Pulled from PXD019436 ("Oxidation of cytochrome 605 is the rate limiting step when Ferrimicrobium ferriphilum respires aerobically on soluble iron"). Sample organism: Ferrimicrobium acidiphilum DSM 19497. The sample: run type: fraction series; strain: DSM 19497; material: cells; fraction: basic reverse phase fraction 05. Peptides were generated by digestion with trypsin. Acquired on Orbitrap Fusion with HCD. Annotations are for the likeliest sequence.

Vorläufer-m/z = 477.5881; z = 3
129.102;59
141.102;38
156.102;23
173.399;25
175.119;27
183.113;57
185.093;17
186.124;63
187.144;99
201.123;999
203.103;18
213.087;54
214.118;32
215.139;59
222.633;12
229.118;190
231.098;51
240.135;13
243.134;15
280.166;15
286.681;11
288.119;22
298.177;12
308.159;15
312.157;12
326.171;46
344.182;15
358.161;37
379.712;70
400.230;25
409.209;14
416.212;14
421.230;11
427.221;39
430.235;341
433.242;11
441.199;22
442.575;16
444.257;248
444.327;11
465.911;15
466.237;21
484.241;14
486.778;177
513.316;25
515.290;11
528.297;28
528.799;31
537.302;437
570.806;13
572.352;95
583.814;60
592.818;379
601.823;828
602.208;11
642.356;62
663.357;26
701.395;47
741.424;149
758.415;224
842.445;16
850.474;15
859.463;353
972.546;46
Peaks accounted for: 175.119 = y_1 | 187.144 = int. TI-CO | 201.123 = a_2 | 203.103 = int. ET-CO | 213.087 = int. ET-H2O | 214.118 = y_4-NH3++ | 215.139 = int. TI | 222.633 = y_4++ | 229.118 = b_2 | 231.098 = int. ET | 243.134 = int. LE | 286.681 = y_5++ | 288.119 = int. TGQ(deam) | 326.171 = int. LET-H2O | 344.182 = int. LET | 358.161 = b_3 | 379.712 = y_7++ | 416.212 = int. TGQ(deam)K | 421.230 = y_8-H2O++ | 430.235 = y_8++ | 441.199 = b_4-H2O | 444.257 = y_4 | 486.778 = y_9++ | 528.297 = y_10-H2O++ | 528.799 = y_10-H2O++ 13C | 537.302 = y_10++ | 572.352 = y_5 | 592.818 = y_11-H2O++ | 601.823 = y_11++ | 701.395 = y_6 | 758.415 = y_7 | 842.445 = y_8-NH3 | 859.463 = y_8 | 972.546 = y_9
Peptide: DLETITGQ(deam)KPATR [high]
Monoisotopic mass: 1429.7413 Da | Error: +0.8 ppm | Bonds covered: 9 of 12 | Order not shown by the fragments: D1-L2, P10-T12